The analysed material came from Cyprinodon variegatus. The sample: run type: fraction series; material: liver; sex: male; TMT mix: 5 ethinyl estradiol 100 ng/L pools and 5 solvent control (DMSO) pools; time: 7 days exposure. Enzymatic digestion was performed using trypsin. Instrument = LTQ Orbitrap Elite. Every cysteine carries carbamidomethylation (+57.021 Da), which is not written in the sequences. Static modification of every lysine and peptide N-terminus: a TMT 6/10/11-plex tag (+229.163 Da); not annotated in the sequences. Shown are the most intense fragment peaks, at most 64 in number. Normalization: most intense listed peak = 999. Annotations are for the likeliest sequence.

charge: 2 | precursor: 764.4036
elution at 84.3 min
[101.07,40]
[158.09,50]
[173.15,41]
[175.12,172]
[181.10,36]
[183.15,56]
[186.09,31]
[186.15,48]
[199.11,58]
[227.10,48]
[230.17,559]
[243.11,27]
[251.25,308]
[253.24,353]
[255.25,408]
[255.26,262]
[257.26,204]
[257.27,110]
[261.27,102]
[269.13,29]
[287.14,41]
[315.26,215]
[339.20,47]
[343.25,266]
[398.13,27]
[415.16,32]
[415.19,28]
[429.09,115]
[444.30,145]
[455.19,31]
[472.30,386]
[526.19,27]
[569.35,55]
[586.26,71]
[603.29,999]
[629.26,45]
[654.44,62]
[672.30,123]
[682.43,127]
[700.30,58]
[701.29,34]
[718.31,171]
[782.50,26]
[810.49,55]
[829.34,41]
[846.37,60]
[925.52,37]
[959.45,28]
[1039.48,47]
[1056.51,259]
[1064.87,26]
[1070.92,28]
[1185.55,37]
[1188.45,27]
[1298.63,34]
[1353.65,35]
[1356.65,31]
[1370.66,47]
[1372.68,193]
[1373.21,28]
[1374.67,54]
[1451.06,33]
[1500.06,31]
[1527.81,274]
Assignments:
mz,ion
175.12,y1
603.29,y6
718.31,y7
846.37,y8
959.45,y9
1056.51,y10
1185.55,y11
343.25,b1
472.30,b2
569.35,b3
682.43,b4
810.49,b5
925.52,b6
158.09,y1-NH3
287.14,y2-NH3
415.19,y3-NH3
586.26,y6-NH3
700.30,y7-H2O
701.29,y7-NH3
829.34,y8-NH3
1039.48,y10-NH3
315.26,a1
444.30,a2
654.44,a4
782.50,a5
1527.81,precursor
186.09,internal-GQ
199.11,internal-EP-CO
227.10,internal-EP
243.11,internal-GGQ
339.20,internal-PLQ
101.07,imm. Q
230.17,tag ion
Peptide call: LEPLQN[Deamidated]GGGQER
Confidence in the match: very high, 99%
Elemental formula: C61[13C]4H107N18[15N]O23
Mass error: +2.3 ppm
Backbone bonds with an ion: 7 of 11
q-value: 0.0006
Protein: Cysteine desulfurase (A0A3Q2CA31)
Residues: 270-281
Species: Cyprinodon variegatus
Stretches of unproven order: G7-E11